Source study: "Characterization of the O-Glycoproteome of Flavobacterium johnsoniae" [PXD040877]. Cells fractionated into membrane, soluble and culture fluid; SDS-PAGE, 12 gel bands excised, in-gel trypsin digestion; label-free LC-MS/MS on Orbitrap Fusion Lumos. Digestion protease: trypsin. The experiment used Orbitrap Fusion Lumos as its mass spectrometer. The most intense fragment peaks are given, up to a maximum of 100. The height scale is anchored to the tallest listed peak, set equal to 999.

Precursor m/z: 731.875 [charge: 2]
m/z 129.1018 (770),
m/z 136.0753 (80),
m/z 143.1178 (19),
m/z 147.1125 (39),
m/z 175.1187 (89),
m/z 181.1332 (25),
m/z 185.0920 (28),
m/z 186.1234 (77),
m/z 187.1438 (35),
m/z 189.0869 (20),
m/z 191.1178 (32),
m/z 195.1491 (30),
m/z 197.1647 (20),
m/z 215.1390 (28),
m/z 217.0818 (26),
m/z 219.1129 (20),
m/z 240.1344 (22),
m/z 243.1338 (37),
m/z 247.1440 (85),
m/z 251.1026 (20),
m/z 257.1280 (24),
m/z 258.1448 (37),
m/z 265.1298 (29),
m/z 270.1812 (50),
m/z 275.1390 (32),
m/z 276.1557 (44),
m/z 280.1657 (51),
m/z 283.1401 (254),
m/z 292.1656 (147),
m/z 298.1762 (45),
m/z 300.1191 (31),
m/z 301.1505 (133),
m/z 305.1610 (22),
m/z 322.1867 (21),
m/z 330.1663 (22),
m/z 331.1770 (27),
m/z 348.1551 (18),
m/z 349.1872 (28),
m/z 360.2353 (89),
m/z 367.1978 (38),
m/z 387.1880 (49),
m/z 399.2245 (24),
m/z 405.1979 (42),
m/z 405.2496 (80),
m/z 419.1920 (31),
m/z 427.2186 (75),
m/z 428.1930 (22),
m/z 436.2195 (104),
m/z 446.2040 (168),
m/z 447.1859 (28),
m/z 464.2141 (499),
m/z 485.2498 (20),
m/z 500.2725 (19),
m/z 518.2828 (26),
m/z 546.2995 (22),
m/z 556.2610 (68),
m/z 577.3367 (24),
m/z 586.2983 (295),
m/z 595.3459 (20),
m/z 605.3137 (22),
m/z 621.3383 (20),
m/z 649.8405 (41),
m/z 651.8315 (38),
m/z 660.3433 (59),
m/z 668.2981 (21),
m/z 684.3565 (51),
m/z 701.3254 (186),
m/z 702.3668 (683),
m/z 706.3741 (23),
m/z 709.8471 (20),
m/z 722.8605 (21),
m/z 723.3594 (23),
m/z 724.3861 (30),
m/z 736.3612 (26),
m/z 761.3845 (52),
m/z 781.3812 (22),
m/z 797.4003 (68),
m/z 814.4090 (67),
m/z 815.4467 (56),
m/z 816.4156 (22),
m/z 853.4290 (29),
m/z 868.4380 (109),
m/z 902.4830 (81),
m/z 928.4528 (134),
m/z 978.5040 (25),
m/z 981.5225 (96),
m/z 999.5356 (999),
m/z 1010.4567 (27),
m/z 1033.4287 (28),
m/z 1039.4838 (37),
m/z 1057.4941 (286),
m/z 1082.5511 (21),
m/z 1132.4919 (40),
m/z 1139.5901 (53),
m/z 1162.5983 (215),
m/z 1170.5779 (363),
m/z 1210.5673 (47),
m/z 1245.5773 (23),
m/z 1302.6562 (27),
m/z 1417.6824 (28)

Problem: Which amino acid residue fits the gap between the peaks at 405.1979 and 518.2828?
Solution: Observed 113.0849, residue mass 113.0841, matched to leucine or isoleucine (L/I).

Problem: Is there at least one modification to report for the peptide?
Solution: Yes, this peptide has deamidation on N1.

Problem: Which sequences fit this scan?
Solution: {"N[+0.9840]GKYPSIPSIEEK": 0.95}

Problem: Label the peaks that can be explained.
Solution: 129.10 [y1-H2O+] | 136.08 [imm Y] | 147.11 [y1+] | 185.09 [internal PS] | 186.12 [internal GK] | 215.14 [internal IE-CO] | 243.13 [internal IE] | 258.14 [y2-H2O+] | 276.16 [y2+] | 280.17 [internal PSI-H2O] | 283.14 [b3-H2O+] | 292.17 [internal KY] | 298.18 [internal PSI] | 301.15 [b3+] | 330.17 [internal SIE] | 348.16 [internal YPS] | 349.19 [internal GKY] | 387.19 [y3-H2O+] | 399.22 [y7-H2O++] | 405.20 [y3+] | 427.22 [internal PSIE] | 436.22 [a4+] | 446.20 [b4-H2O+] | 447.19 [b4-NH3+] | 464.21 [b4+] | 500.27 [y9++] | 518.28 [y4+] | 556.26 [internal PSIEE] | 595.35 [internal PSIPSI] | 605.31 [y5+] | 684.36 [y6-H2O+] | 702.37 [y6+] | 723.36 [prec-NH3++] | 761.38 [b7+] | 815.45 [y7+] | 902.48 [y8+] | 981.52 [y9-H2O+] | 999.54 [y9+] | 1162.60 [y10+] | 1170.58 [b11-NH3+]

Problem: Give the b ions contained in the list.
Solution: b3, b4 and b7.

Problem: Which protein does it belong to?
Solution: Hypothetical lipoprotein (Fjoh_1918, A5FIL2), residues 161 to 173.

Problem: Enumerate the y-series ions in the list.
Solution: y1, y2, y3, y4, y5, y6, y7, y8, y9 and y10.